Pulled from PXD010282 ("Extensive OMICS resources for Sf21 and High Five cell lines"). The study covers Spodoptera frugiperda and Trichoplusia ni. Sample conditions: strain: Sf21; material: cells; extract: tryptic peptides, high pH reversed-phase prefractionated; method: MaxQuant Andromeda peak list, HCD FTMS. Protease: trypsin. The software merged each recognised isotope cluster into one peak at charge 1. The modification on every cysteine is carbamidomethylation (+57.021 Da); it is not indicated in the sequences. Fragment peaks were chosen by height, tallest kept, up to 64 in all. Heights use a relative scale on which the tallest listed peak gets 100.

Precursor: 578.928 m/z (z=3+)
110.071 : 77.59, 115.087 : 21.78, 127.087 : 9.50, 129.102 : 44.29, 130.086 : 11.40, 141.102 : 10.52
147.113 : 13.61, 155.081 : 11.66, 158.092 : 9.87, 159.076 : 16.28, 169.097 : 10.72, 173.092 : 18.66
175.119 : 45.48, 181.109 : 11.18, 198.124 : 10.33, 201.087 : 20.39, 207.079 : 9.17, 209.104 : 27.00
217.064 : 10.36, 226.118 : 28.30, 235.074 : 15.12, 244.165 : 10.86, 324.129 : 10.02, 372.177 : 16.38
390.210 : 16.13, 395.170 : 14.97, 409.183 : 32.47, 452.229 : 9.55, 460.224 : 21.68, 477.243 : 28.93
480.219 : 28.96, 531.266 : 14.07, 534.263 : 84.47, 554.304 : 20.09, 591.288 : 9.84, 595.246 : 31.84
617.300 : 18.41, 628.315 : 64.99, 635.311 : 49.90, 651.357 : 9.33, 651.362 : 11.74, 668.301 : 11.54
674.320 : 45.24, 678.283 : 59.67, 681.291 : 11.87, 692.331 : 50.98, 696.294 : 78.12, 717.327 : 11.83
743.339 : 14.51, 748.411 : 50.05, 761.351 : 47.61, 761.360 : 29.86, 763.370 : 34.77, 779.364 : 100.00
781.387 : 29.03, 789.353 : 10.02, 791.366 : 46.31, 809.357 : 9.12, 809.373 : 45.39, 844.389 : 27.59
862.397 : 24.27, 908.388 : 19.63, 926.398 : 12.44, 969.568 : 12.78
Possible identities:
1) AEAHADTIM[+15.9949]SGTGSSQR: 0.99
Molecular formula: C67H111N23O29S
Share of listed intensity explained: 67%
Neutral mass: 1733.762 Da
Residues the ladder does not order: A1-E2, A3-H4, S15-Q16
Fragment matches:
110.071  immonium H
158.092  y1-NH3+
159.076  internal GT
173.092  a2+
175.119  y1+
181.109  internal AH-CO
201.087  b2+
207.079  internal M[+15.9949]S-CO
209.104  internal AH
217.064  internal M[+15.9949]S-H2O
235.074  internal M[+15.9949]S
324.129  internal HAD
390.210  y3+
395.170  internal AHAD
409.183  b4+
477.243  y4+
480.219  b5+
534.263  y5+
595.246  b6+
617.300  y6-H2O+
635.311  y6+
668.301  a7+
674.320  y7-H2O+
678.283  b7-H2O+
692.331  y7+
696.294  b7+
761.351  y8-H2O+
779.364  y8+
781.387  a8+
791.366  b8-H2O+
809.373  b8+
862.397  y9-CH4SO+
908.388  y9-H2O+
926.398  y9+